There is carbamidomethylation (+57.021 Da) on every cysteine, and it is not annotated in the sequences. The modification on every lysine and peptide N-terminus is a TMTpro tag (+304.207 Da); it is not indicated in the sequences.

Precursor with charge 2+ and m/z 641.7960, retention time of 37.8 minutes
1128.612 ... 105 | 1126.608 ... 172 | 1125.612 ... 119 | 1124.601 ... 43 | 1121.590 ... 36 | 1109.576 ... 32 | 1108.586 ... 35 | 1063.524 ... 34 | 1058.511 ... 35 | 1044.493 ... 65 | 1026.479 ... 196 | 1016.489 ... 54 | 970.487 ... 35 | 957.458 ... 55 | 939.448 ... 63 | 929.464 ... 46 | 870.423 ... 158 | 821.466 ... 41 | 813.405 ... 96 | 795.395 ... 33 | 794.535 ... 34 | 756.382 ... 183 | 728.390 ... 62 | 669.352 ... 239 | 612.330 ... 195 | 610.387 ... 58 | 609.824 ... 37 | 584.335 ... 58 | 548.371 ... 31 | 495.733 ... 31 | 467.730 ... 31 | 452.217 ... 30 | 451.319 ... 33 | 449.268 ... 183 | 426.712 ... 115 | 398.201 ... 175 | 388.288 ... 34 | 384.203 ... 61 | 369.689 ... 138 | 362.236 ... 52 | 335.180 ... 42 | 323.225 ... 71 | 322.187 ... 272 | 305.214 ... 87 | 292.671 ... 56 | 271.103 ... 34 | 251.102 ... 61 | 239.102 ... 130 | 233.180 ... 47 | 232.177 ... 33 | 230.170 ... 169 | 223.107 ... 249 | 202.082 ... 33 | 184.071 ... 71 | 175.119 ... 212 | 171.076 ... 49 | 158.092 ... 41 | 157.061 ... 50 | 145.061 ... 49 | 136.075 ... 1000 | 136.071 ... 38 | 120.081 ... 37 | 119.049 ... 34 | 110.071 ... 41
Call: GSYGSGGSSYG [very strong, 99%]
Mods: only the fixed ones
Calculated monoisotopic mass: 1281.5798 Da
Explained intensity: 56%
Bond coverage: 9 of 10
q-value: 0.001
Source protein: Keratin, type II cytoskeletal 1 (KRT1, P04264)
Observed mass: 1281.577 Da
Fragment annotation: [(239.10, "y2"), (362.24, "b1"), (449.27, "b2"), (612.33, "b3"), (669.35, "b4"), (756.38, "b5"), (813.41, "b6"), (870.42, "b7"), (957.46, "b8"), (1044.49, "b9"), (795.40, "b6-H2O"), (939.45, "b8-H2O"), (1026.48, "b9-H2O"), (584.34, "a3"), (728.39, "a5"), (929.46, "a8"), (1016.49, "a9"), (145.06, "int GS"), (184.07, "int GSG-H2O"), (202.08, "int GSG"), (223.11, "int SY-CO"), (251.10, "int SY"), (136.08, "Imm-Y"), (305.21, "intact tag")]

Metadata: Biological source: Homo sapiens. Digest: trypsin. Recorded with HCD fragmentation (instrument: Orbitrap Exploris 480).